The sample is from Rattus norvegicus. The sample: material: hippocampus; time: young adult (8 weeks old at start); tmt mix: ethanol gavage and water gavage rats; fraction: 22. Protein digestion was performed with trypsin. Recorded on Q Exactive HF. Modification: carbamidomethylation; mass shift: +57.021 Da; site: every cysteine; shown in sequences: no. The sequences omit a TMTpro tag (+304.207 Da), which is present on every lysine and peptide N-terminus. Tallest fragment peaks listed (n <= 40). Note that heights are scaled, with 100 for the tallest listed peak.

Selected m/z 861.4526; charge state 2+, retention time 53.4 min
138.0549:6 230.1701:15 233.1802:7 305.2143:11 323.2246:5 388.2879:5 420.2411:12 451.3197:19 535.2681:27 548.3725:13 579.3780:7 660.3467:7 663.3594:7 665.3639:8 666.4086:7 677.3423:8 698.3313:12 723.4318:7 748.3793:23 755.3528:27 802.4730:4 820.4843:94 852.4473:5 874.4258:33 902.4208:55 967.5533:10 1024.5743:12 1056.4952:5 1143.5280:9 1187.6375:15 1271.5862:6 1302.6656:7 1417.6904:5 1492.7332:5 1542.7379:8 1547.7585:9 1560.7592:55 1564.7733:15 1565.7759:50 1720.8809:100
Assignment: DDYGFPGSQK [99%]
Calculated mass: 1720.8917 Da
Error: -0.6 ppm
Explained intensity: 52%
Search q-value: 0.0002
Residues whose order the peaks leave open: none
Matched peaks:
138.0549 6 ?
230.1701 15 ?
233.1802 7 ?
305.2143 11 tag ion
323.2246 5 ?
388.2879 5 ?
420.2411 12 b1
451.3197 19 y1
535.2681 27 b2
548.3725 13 ?
579.3780 7 y2
660.3467 7 ?
663.3594 7 ?
665.3639 8 ?
666.4086 7 y3
677.3423 8 ?
698.3313 12 b3
723.4318 7 y4
748.3793 23 ?
755.3528 27 b4
802.4730 4 y5-H2O
820.4843 94 y5
852.4473 5 parent-H2O++
874.4258 33 a5
902.4208 55 b5
967.5533 10 y6
1024.5743 12 y7
1056.4952 5 b7
1143.5280 9 b8
1187.6375 15 y8
1271.5862 6 b9
1302.6656 7 y9
1417.6904 5 ?
1492.7332 5 ?
1542.7379 8 ?
1547.7585 9 ?
1560.7592 55 ?
1564.7733 15 ?
1565.7759 50 ?
1720.8809 100 ?